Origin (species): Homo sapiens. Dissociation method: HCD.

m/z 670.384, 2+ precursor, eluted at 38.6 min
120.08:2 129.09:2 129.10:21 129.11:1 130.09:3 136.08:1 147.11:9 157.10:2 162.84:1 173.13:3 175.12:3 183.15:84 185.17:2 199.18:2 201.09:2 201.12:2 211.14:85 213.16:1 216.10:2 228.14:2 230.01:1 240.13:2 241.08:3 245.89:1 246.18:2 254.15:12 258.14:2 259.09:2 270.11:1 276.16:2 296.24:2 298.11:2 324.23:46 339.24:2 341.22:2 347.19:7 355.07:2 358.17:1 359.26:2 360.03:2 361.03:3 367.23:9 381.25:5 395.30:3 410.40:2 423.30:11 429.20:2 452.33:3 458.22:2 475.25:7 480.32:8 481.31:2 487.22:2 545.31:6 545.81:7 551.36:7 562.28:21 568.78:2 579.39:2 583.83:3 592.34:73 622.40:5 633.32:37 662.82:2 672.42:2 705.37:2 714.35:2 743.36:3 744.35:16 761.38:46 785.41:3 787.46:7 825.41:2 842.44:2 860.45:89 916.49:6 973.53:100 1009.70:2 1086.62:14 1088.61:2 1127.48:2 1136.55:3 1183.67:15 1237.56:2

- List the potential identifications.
  GVPIIVQASQAEK
Estimated probability: 99%
Other candidates: n/a

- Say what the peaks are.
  {"129.10": "a2", "130.09": "y1-NH3", "147.11": "y1", "157.10": "b2", "183.15": "int(PI-CO)", "185.17": "int(IV-CO)", "201.09": "int(AE)", "211.14": "int(PI)", "213.16": "int(IV)", "216.10": "int(SQ)", "228.14": "int(VQ)", "254.15": "b3", "258.14": "y2-H2O", "276.16": "y2", "324.23": "int(PII)", "339.24": "a4", "341.22": "int(IVQ)", "347.19": "y3", "367.23": "b4", "423.30": "int(VPII)", "452.33": "a5", "458.22": "y4-NH3", "475.25": "y4", "480.32": "b5", "551.36": "int(PIIVQ)", "562.28": "y5", "579.39": "b6", "583.83": "y11-NH3^2+", "592.34": "y11^2+", "622.40": "int(PIIVQA)", "633.32": "y6", "743.36": "y7-H2O", "744.35": "y7-NH3", "761.38": "y7", "842.44": "y8-H2O", "860.45": "y8", "973.53": "y9", "1086.62": "y10", "1183.67": "y11"}